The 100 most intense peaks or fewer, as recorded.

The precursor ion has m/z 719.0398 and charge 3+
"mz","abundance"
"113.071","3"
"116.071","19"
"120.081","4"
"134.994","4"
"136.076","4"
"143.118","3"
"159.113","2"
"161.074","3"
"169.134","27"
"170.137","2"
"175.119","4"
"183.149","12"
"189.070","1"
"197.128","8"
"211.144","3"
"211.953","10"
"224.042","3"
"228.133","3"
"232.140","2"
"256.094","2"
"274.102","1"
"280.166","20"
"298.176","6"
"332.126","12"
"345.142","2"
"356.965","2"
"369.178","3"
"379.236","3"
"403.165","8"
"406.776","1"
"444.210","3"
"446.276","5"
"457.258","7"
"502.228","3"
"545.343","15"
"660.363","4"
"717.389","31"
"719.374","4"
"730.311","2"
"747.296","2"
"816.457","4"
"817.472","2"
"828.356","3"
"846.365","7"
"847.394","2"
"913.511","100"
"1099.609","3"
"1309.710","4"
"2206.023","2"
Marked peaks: 175.119 = y(1); 232.140 = y(2); 446.276 = y(4); 545.343 = y(5); 660.363 = y(6); 717.389 = y(7); 816.457 = y(8); 913.511 = y(9); 457.258 = y(9)(2+); 1099.609 = y(11); 189.070 = b(2); 332.126 = b(3); 403.165 = b(4); 502.228 = b(5); 846.365 = b(9); 828.356 = b(9)-H2O; 161.074 = a(2); 169.134 = internal VP-CO; 183.149 = internal PI-CO; 197.128 = internal VP; 211.144 = internal PI; 256.094 = internal DTG-H2O; 274.102 = internal DTG; 280.166 = internal PIS-H2O; 298.176 = internal PIS; 345.142 = internal DTGA; 369.178 = internal PVGD; 170.137 = internal VP-CO isotope
Leading candidate: GME(+14.02)AVDTGAPISVPVGDVTLGR (strong, 90%)
PTMs: methylation on E3; Calculated monoisotopic mass: 2154.0991 Da; Precursor error: -0.7 ppm; Intensity explained: 79%; Protein match: ATP synthase subunit beta (atpD, P37809); Location: 73-94; Protein's organism: Bacillus subtilis

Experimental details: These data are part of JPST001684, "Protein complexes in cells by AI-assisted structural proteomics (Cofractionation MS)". Species sampled: Bacillus subtilis subsp. subtilis str. 168. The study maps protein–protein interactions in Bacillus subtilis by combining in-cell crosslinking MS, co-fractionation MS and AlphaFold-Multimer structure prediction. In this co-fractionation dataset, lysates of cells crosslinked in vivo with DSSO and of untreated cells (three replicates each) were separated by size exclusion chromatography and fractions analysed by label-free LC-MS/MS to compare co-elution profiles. Recorded for this sample: strain: 168. Protein cleavage by trypsin. MS/MS acquired on Q Exactive.